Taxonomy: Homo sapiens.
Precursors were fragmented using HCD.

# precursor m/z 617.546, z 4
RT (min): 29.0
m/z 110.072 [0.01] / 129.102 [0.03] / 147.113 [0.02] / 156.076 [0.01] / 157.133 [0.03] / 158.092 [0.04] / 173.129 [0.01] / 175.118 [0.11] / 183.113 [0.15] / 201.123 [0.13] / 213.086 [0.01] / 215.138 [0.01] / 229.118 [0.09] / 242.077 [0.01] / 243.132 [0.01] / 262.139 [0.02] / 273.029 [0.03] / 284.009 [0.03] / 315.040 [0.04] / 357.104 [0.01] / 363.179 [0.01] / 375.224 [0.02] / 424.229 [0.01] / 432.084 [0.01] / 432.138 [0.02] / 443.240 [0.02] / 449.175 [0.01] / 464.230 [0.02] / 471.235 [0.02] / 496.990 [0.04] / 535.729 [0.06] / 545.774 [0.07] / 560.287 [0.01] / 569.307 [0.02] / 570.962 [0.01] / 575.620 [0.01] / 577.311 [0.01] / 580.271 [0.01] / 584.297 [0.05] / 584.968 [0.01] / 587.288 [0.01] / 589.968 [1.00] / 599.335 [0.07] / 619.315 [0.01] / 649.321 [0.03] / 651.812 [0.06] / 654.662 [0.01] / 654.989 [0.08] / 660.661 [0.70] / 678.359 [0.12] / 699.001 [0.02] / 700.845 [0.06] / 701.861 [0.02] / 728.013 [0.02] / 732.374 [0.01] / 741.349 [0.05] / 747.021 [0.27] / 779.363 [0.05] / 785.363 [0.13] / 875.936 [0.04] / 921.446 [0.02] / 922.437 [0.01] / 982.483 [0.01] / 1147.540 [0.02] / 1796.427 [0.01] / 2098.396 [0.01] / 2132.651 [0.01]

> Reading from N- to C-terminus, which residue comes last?
The residue is arginine (R).

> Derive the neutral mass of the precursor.
2466.155 Da [(m/z − 1.00728) × 4].

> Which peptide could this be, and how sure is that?
LDGSDPDGPGRPRPEQDTLTGMR 0.99

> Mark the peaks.
| m/z | ion |
|---|---|
| 158.09 | y1-17 |
| 175.12 | y1 |
| 201.12 | a2 |
| 213.09 | int. DP |
| 215.14 | int. TL |
| 229.12 | b2 |
| 363.18 | y3 |
| 464.23 | y4 |
| 560.29 | y5-17 |
| 570.96 | y15(3+) |
| 577.31 | y5 |
| 589.97 | y16(3+) |
| 651.81 | b13-18(2+) |
| 660.66 | y18(3+) |
| 678.36 | y6 |
| 699.00 | y19(3+) |
| 700.85 | y12(2+) |
| 728.01 | y20(3+) |
| 747.02 | y21(3+) |
| 785.36 | y22(3+) |
| 875.94 | y16-17(2+) |
| 921.45 | y8 |
| 1147.54 | y10 |

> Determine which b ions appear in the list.
b2.

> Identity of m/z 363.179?
Peak m/z 363.179 -> y3: the last 3 residues (GMR), charge 1+.

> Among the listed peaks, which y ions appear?
y1, y3, y4, y5, y6, y8, y10, y12, y15, y16, y18, y19, y20, y21 and y22.